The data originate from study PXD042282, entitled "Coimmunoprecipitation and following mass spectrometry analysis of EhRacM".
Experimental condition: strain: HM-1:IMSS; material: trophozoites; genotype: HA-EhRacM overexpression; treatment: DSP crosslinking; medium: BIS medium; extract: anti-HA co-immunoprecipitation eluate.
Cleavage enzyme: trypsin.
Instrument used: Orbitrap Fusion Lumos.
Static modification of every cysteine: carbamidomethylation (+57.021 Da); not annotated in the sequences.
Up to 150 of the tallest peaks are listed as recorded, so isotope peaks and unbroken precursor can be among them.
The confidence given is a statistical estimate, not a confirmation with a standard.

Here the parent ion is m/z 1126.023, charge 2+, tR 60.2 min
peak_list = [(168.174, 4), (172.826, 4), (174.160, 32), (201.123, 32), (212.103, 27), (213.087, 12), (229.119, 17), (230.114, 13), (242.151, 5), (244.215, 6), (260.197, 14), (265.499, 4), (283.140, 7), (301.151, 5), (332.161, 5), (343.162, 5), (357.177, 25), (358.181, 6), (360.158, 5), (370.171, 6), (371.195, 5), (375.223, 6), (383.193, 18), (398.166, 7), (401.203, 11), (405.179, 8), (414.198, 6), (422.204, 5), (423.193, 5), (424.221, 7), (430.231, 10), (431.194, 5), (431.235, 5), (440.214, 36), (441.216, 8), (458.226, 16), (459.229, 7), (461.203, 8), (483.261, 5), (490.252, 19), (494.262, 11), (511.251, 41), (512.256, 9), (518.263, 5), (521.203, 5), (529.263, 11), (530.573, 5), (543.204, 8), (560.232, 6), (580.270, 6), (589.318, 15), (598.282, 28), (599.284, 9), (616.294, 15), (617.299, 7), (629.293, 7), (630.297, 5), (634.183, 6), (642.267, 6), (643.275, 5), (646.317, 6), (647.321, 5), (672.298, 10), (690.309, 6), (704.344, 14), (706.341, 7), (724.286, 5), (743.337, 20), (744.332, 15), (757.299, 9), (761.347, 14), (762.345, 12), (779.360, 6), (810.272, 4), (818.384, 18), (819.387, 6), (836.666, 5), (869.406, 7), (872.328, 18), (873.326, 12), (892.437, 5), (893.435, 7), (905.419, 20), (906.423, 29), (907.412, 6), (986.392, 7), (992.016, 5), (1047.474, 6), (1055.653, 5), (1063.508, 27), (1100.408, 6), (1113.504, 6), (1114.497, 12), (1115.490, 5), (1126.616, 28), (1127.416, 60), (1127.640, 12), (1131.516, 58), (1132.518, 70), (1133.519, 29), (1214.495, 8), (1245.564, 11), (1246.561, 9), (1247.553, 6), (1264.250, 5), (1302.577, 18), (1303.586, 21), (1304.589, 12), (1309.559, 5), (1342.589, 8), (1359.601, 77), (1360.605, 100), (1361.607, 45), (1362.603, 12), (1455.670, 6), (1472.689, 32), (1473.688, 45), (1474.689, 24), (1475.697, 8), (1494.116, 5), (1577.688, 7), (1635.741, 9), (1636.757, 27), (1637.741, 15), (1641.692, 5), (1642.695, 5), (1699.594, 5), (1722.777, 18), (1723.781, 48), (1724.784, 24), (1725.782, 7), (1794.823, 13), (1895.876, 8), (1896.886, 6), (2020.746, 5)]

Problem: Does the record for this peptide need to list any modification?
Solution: Negative.

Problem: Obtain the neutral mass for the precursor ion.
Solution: The calculation (m/z − 1.00728) × 2 returns 2250.031 Da.

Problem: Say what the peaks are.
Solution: a2 (201.123), NP internal (212.103), b2 (229.119), QT internal (230.114), IQ internal (242.151), y2 (260.197), QTA-18 internal (283.140), QTA internal (301.151), b3 (357.177), b3 isotope (358.181), y3 (375.223), GNPE internal (398.166), a4 (430.231), a4 isotope (431.235), b4-18 (440.214), b4-18 isotope (441.216), b4 (458.226), b4 isotope (459.229), y4 (490.252), b5-18 (511.251), b5-18 isotope (512.256), b5 (529.263), PESND internal (543.204), y5 (589.318), b6-18 (598.282), b6-18 isotope (599.284), b6 (616.294), b6 isotope (617.299), y6 (704.344), b7-18 (761.347), b7-18 isotope (762.345), b7 (779.360), y7 (818.384), y7 isotope (819.387), b8 (892.437), y8 (905.419), y10-18 (1113.504), y10-17 (1114.497), y10-17 isotope (1115.490), y10 (1131.516), y10 isotope (1132.518), y10 2nd isotope (1133.519), y11 (1245.564), y11 isotope (1246.561), y12 (1302.577), y12 isotope (1303.586), y12 2nd isotope (1304.589), y13-17 (1342.589), y13 (1359.601), y13 isotope (1360.605), y13 2nd isotope (1361.607), y13 3rd isotope (1362.603), y14-17 (1455.670), y14 (1472.689), y14 isotope (1473.688), y14 2nd isotope (1474.689), y14 3rd isotope (1475.697), y15 (1635.741), y16 (1722.777)

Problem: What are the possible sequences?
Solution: DIQTASYIGGNPESNDVDDLK - almost certain

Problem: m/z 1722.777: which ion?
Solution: At m/z 1722.777: y16, corresponding to the last 16 residues (SYIGGNPESNDVDDLK), charge 1+.

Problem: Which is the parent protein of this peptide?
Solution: RNA helicase (EHI_036900, C4M9V7), residues 135 to 155.